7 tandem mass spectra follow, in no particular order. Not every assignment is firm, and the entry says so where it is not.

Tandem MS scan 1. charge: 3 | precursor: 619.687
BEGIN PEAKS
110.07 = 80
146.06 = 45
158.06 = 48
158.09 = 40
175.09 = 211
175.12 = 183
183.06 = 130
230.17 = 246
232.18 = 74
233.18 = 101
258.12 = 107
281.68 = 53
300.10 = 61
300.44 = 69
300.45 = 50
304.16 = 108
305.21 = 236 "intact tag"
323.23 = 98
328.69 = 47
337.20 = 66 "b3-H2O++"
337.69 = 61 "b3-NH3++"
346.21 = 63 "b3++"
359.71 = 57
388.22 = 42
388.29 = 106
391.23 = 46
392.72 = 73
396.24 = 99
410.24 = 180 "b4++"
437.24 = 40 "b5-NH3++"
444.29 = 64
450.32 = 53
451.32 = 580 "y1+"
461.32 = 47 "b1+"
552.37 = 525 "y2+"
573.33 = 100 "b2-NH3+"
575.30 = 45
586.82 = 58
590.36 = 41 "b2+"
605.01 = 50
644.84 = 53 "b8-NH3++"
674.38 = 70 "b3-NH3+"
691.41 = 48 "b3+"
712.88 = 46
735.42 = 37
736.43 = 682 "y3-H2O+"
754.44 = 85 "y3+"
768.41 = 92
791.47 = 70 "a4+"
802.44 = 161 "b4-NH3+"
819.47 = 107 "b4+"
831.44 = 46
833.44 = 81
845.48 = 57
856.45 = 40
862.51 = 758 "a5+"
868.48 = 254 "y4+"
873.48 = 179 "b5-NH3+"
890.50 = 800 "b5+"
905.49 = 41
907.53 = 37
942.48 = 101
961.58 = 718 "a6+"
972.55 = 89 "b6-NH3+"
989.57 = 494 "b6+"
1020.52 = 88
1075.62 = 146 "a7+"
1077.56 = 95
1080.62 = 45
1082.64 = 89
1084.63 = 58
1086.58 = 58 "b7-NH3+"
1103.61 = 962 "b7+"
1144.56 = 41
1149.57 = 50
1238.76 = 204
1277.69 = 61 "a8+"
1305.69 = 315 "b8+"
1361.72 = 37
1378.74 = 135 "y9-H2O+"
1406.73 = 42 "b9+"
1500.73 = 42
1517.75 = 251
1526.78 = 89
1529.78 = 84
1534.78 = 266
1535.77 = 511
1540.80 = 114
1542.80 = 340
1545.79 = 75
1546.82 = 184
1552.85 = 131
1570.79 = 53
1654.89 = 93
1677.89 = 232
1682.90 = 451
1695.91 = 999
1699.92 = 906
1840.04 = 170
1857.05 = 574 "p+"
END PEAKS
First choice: [TMTpro]-RETQAVNW[Oxidation]TK[TMTpro] (90%)
Modifications: a TMTpro tag on the N-terminus, oxidation on W8 and a TMTpro tag on K10
Chemical formula: C69[13C]14H135N19[15N]4O24
Explained intensity: 50%
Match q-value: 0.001
Organism: Homo sapiens

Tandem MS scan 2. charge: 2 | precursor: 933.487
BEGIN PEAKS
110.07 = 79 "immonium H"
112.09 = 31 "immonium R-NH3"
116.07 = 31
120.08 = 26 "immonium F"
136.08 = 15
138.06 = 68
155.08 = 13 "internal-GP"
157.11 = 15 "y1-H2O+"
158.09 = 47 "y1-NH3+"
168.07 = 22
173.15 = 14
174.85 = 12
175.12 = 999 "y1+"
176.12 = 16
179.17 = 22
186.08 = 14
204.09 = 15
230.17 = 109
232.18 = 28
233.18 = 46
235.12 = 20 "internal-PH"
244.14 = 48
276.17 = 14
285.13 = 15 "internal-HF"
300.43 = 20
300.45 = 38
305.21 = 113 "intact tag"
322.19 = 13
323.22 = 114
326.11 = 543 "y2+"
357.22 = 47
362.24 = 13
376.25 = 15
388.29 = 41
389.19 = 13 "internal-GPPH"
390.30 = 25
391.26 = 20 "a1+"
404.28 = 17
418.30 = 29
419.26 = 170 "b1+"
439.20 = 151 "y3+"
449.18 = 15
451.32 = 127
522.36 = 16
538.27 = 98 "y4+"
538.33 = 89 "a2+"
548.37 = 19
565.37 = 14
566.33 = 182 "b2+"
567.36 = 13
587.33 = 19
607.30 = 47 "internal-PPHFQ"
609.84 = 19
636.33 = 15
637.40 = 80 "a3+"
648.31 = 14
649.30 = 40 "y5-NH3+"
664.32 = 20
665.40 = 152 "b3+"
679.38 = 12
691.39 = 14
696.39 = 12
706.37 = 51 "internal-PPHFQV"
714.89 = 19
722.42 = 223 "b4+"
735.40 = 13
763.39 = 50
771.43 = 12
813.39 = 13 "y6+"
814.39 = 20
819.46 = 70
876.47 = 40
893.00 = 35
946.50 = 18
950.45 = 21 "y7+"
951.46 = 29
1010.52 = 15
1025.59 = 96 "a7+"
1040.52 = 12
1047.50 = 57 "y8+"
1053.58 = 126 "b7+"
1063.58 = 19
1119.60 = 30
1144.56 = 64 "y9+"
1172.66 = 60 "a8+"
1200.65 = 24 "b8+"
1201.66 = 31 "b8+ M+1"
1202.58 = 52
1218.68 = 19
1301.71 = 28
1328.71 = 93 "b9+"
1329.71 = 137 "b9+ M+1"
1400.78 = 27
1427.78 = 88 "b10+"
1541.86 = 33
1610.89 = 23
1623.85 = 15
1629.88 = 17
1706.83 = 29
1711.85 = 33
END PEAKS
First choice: [TMTpro]-NFVGPPHFQVIC[Trioxidation]R (90%)
Modifications: a TMTpro tag on the N-terminus and trioxidation on C12
Chemical formula: C78[13C]7H129N21[15N]2O22S
Explained intensity: 69%
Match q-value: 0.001
Organism: Homo sapiens

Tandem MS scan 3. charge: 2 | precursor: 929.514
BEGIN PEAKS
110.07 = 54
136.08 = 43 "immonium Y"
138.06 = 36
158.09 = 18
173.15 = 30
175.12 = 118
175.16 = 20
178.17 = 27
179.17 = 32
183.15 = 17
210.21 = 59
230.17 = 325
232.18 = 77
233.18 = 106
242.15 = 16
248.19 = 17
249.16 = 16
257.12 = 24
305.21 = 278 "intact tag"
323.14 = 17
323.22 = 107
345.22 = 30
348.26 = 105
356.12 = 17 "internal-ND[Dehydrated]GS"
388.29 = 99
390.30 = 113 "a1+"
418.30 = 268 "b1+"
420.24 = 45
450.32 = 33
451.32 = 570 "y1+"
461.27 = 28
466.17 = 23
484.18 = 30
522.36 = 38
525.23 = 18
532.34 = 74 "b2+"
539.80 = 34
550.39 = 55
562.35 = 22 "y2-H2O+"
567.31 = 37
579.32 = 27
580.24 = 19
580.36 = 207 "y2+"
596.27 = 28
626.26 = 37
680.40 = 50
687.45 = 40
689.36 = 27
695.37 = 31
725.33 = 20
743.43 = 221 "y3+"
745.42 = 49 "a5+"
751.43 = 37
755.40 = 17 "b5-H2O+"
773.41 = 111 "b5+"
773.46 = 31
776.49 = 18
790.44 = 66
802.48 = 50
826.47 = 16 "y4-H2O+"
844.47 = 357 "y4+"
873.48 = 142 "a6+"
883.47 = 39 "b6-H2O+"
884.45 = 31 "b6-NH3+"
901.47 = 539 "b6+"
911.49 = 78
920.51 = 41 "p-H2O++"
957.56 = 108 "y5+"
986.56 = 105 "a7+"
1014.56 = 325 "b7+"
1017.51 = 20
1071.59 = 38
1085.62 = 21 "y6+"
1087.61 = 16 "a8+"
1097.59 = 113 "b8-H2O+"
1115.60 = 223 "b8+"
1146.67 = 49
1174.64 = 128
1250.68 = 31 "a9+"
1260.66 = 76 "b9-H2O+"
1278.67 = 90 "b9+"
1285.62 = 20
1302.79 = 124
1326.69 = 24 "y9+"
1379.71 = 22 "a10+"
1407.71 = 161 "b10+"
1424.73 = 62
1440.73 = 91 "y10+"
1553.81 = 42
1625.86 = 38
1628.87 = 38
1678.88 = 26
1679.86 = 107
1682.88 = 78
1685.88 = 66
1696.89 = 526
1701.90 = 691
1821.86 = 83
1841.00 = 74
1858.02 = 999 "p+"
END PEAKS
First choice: [TMTpro]-LND[Dehydrated]GSQITYEK[TMTpro] (60%); alternatively [TMTpro]-LNDGS[Dehydrated]QITYEK[TMTpro] (30%)
Too few site-determining ions to place the modification firmly.
Organism: Homo sapiens

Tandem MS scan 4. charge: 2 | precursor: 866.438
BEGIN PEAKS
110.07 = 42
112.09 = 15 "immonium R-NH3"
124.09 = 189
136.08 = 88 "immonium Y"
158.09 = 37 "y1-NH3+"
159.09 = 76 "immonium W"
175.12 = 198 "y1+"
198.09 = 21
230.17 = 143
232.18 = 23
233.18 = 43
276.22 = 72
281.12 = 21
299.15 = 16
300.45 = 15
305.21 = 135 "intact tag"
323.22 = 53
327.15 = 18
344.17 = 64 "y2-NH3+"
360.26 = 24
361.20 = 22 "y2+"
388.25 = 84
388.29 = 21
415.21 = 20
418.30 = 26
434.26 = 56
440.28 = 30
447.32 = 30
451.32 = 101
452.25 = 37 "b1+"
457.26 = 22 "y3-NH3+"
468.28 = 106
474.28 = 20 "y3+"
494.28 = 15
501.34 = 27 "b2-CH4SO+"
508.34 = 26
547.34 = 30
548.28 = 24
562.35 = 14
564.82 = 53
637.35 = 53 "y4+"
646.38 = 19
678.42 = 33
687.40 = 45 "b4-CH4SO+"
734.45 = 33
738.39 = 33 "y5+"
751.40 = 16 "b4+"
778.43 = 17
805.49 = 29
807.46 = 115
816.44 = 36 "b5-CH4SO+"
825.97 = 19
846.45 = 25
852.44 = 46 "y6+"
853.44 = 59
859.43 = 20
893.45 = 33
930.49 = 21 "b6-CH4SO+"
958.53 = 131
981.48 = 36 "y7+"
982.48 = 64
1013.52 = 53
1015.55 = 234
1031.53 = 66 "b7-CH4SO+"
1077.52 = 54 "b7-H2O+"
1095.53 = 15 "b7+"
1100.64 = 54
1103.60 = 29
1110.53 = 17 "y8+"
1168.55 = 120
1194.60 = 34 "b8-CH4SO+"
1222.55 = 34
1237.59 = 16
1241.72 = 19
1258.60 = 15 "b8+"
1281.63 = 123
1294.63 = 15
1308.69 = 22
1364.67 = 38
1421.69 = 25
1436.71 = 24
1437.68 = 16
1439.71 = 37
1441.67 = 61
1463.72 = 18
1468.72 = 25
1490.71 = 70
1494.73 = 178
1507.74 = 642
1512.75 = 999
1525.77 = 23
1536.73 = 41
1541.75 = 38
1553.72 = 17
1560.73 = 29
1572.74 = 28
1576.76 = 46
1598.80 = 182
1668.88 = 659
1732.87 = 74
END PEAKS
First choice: [TMTpro]-M[Oxidation]LGEENTYLWR (90%)
Modifications: a TMTpro tag on the N-terminus and oxidation on M1
Chemical formula: C71[13C]7H119N17[15N]2O23S
Explained intensity: 17%
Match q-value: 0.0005
Organism: Homo sapiens

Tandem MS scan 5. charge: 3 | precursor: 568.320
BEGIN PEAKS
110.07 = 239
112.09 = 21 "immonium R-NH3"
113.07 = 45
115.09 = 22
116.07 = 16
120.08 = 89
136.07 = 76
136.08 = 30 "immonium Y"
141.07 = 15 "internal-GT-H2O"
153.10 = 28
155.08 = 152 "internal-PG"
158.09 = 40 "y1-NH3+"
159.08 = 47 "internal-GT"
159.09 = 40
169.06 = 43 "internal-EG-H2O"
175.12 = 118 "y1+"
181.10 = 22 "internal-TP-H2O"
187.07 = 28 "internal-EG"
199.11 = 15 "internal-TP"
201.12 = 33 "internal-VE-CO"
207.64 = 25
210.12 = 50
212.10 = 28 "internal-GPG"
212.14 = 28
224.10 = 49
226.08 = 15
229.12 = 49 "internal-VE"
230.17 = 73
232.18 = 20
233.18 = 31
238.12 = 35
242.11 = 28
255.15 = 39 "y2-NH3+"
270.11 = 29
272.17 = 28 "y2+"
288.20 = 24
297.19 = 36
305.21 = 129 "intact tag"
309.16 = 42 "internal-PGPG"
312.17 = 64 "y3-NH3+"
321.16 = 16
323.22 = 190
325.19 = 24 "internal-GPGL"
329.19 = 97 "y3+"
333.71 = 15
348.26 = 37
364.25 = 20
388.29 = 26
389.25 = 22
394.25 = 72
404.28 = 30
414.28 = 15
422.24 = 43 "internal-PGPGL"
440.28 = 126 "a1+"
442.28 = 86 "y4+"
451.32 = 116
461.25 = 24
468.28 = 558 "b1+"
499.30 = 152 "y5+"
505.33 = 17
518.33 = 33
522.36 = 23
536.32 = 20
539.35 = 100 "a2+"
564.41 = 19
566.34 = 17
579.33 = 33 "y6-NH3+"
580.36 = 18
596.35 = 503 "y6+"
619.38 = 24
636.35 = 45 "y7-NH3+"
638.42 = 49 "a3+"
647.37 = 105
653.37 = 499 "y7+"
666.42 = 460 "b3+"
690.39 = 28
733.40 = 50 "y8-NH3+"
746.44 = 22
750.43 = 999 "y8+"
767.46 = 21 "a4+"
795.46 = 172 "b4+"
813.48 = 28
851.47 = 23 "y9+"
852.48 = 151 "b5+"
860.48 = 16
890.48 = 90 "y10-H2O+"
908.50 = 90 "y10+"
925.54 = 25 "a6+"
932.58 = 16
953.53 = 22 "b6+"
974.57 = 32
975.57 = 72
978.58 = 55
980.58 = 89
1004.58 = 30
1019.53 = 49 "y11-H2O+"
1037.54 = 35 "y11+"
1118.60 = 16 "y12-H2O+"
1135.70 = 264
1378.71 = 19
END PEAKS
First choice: [TMTpro]-YVVEGTPGPGLGPR (99%)
Modifications: a TMTpro tag on the N-terminus
Chemical formula: C71[13C]7H124N18[15N]2O22
Explained intensity: 68%
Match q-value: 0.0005
Organism: Homo sapiens

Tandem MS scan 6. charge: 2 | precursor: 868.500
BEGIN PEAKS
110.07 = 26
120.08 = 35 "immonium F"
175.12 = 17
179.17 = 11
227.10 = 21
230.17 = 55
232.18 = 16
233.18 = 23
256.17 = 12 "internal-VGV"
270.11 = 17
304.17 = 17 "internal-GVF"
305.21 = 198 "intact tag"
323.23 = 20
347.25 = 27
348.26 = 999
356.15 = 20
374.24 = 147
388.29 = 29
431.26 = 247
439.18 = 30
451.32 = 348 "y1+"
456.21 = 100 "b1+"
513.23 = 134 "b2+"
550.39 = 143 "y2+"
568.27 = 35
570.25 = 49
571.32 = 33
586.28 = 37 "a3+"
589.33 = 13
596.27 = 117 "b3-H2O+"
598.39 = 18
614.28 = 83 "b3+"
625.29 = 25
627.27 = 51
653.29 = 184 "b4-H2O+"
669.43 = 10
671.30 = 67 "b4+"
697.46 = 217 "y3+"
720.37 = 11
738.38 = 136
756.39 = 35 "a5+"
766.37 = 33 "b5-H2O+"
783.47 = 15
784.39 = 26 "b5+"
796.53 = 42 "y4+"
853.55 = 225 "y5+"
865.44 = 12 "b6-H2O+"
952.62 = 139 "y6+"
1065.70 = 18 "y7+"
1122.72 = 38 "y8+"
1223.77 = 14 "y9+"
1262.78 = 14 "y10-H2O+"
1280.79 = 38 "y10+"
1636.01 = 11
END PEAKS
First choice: [TMTpro]-C[Trioxidation]GTGIVGVFVK[TMTpro] (90%)
Modifications: a TMTpro tag on the N-terminus, trioxidation on C1 and a TMTpro tag on K11
Chemical formula: C65[13C]14H132N14[15N]4O22S
Explained intensity: 52%
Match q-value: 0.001
Organism: Homo sapiens

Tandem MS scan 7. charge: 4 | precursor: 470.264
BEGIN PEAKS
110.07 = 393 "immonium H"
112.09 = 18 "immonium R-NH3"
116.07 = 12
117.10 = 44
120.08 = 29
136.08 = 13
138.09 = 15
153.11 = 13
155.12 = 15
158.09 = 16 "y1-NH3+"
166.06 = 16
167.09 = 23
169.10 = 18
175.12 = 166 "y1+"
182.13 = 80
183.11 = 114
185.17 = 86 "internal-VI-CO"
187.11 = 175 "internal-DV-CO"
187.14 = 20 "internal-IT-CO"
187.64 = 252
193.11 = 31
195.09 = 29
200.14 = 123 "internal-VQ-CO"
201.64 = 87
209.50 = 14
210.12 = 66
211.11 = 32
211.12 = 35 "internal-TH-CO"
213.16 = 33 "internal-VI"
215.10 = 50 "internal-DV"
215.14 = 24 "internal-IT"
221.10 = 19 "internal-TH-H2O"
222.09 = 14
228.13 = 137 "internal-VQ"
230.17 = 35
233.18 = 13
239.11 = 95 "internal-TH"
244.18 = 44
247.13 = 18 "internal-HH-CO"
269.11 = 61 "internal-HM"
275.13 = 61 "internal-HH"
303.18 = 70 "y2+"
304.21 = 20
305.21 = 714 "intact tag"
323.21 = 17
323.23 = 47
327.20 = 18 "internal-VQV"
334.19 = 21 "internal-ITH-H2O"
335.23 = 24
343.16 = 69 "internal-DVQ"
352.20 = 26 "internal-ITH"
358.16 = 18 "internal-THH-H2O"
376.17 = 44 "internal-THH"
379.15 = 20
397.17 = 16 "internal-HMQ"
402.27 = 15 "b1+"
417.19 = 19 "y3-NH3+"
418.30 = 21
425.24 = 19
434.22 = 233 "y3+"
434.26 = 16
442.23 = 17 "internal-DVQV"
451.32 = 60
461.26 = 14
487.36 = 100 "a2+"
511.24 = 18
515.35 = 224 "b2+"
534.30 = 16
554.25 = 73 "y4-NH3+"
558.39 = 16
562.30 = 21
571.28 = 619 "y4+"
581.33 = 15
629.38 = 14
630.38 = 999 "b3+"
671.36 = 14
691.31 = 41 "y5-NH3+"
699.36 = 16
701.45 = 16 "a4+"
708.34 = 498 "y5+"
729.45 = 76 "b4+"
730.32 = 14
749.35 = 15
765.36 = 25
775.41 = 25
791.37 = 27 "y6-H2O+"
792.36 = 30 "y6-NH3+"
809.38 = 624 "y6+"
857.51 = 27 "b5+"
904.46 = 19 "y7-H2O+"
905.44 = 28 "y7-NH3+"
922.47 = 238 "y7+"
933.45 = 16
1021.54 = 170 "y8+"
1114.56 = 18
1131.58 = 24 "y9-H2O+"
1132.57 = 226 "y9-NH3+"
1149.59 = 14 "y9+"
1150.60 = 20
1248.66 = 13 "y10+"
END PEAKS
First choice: [TMTpro]-PIDVQVITHHMQR (99%)
Modifications: a TMTpro tag on the N-terminus
Chemical formula: C76[13C]7H137N23[15N]2O22S
Explained intensity: 82%
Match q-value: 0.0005
Organism: Homo sapiens

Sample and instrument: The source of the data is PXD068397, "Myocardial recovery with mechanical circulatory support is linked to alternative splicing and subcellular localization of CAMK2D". In terms of species, the sample is from Homo sapiens. Cleavage enzyme: trypsin. For these measurements the instrument was Q Exactive HF-X. Charge deconvolution was applied to those fragments whose charge was readable.